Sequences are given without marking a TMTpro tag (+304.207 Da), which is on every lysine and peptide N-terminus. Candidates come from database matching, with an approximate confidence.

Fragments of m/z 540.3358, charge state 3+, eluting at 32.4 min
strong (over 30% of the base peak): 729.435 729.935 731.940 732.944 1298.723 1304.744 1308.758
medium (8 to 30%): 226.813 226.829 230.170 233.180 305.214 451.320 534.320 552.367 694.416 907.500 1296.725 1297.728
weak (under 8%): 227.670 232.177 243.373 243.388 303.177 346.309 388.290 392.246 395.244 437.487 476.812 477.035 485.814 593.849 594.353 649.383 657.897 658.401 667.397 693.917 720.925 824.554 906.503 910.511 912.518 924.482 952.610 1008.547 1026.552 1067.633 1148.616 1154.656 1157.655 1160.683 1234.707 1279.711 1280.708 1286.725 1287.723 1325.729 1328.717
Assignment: SKDAGTK 85%
Molecular formula: C52[13C]21H126N12[15N]6O21 | Precursor error: -1.0 ppm | Precursor neutral mass: 1617.986 Da | Stretches of unproven order: D3-G5
What each peak is:
| m/z | ion |
|---|---|
| 451.320 | y1 |
| 552.367 | y2 |
| 392.246 | b1 |
| 824.554 | b2 |
| 1067.633 | b5 |
| 534.320 | b5^2 |
| 305.214 | cleaved tag |

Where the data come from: Digestion: trypsin. Acquired on Orbitrap Fusion Lumos.